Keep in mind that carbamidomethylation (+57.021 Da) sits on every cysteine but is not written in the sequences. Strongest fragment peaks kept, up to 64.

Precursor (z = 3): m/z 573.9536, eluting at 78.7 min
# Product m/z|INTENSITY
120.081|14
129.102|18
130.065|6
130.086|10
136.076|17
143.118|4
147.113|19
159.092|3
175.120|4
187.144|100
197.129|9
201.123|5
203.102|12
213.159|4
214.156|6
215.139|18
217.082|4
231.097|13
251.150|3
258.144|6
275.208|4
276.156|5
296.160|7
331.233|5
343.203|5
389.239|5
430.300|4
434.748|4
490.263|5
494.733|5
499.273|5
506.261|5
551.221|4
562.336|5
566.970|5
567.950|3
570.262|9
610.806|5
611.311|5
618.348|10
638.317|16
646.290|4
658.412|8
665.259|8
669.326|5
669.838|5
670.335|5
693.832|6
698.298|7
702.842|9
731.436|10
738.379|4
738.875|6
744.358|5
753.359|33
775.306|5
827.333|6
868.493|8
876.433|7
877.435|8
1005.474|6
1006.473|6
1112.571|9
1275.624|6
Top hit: TITEYDEHLTQLEK
Match probability: 0.50
Next best: TLTEYDEHLTQLEK (confidence 0.50)
The I/L forms fit the peaks equally well.
Observed mass: 1718.839 Da
Assigned peaks for the leading candidate: 129.102: y1-H2O, 130.086: y1-NH3, 136.076: Y immonium, 147.113: y1, 187.144: a2, 197.129: b2-H2O, 203.102: int(TE-CO), 215.139: b2, 231.097: int(TE), 251.150: int(HL), 258.144: y2-H2O, 276.156: y2, 389.239: y3, 434.748: y7 2+, 490.263: y8-H2O 2+, 499.273: y8 2+, 567.950: p-H2O 3+, 618.348: y5, 638.317: y10 2+, 693.832: y11-H2O 2+, 702.842: y11 2+, 731.436: y6, 744.358: y12-H2O 2+, 753.359: y12 2+, 868.493: y7, 1112.571: y9, 1275.624: y10

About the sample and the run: Sample from Homo sapiens. Sample conditions: material: peripheral blood mononuclear cell nuclear extract; treatment: none (nuclear proteome); extract: nuclear extract, FASP digest; method: label-free, SAX fractionation; fraction: SAX pH 4. These are HCD spectra.